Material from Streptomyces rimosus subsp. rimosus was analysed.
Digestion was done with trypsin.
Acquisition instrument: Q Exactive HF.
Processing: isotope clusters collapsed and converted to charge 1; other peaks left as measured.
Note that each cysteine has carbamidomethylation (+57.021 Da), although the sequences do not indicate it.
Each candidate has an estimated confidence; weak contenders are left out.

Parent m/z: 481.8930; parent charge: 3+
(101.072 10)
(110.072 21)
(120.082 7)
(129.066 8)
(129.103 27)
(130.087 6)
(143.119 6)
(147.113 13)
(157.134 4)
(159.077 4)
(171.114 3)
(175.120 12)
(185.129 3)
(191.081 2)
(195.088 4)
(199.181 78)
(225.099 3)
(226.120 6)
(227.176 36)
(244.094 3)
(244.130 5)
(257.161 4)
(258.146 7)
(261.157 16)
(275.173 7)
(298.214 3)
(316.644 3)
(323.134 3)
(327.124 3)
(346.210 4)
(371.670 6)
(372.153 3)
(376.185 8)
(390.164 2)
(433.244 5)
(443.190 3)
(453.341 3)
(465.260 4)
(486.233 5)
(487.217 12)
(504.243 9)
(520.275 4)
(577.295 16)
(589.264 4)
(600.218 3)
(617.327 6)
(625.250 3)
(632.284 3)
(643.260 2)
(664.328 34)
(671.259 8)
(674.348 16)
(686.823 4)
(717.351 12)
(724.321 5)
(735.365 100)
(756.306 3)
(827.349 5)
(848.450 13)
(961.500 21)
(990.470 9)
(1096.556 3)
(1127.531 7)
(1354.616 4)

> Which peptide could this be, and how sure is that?
AGTSHGCVGLQDNK - 99%

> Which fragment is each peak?
101.072 -> a2; 110.072 -> imm H; 129.066 -> b2; 129.103 -> y1-H2O; 130.087 -> y1-NH3; 147.113 -> y1; 244.130 -> y2-NH3; 261.157 -> y2; 327.124 -> b7-H2O 2+; 376.185 -> y3; 486.233 -> y4-H2O; 487.217 -> y4-NH3; 504.243 -> y4; 617.327 -> y5; 643.260 -> a7; 671.259 -> b7; 674.348 -> y6; 686.823 -> y13 2+; 827.349 -> b9; 990.470 -> y9; 1127.531 -> y10; 1354.616 -> y13-H2O

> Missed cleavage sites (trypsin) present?
No, none.

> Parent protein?
L,D-transpeptidase LppS (lppS6, A0ABY3Z6Q7), residues 352 to 365.

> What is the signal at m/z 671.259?
The peak at m/z 671.259 is assigned to b7, which represents the first 7 residues (AGTSHGC), charge 1+.

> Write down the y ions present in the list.
y1, y2, y3, y4, y5, y6, y9, y10 and y13.